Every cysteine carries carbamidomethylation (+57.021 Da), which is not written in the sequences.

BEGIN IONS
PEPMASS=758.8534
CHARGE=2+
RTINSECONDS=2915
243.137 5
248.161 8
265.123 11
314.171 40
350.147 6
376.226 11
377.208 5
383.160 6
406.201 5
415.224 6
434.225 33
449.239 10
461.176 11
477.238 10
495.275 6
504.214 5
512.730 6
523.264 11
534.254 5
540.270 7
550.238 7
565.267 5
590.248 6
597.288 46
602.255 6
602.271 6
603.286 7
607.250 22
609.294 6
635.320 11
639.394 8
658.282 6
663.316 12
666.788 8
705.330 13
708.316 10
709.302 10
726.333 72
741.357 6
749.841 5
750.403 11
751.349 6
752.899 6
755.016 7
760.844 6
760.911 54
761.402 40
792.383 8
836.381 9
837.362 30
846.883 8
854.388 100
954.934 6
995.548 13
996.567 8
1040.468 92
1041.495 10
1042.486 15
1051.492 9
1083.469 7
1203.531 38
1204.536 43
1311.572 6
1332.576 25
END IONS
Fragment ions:
- y2, 248.161
- y3, 377.208
- y4, 434.225
- y5, 597.288
- y6, 726.333
- y7, 854.388
- y8, 1040.468
- y9, 1203.531
- y9^2, 602.271
- y10, 1332.576
- y10^2, 666.788
- b3, 314.171
- b4, 477.238
- b5, 663.316
- b8, 1083.469
- y6-H2O, 708.316
- y6-NH3, 709.302
- y7-H2O, 836.381
- y7-NH3, 837.362
- y10-NH3^2, 658.282
- a4, 449.239
- a5, 635.320
- precursor-H2O^2, 749.841
- int. YW, 350.147
- int. EYWQ, 607.250
- y9 isotope, 1204.536
Candidate: ALEYWQEYGETK
Assignment confidence: 0.99
Chemical formula: C70H97N15O23
Theoretical neutral mass: 1515.6882 Da
Precursor mass error: +2.7 ppm
Share of listed intensity explained: 64%
Bonds covered: 9 of 11
Neutral mass: 1515.692 Da
Stretches of unproven order: A1-L2, T11-K12

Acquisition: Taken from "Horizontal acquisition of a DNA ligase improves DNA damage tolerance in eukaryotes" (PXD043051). The biological source of the sample is Adineta vaga. Sample conditions: material: whole animal soluble protein extract. Digestion: trypsin. Source instrument: timsTOF Pro.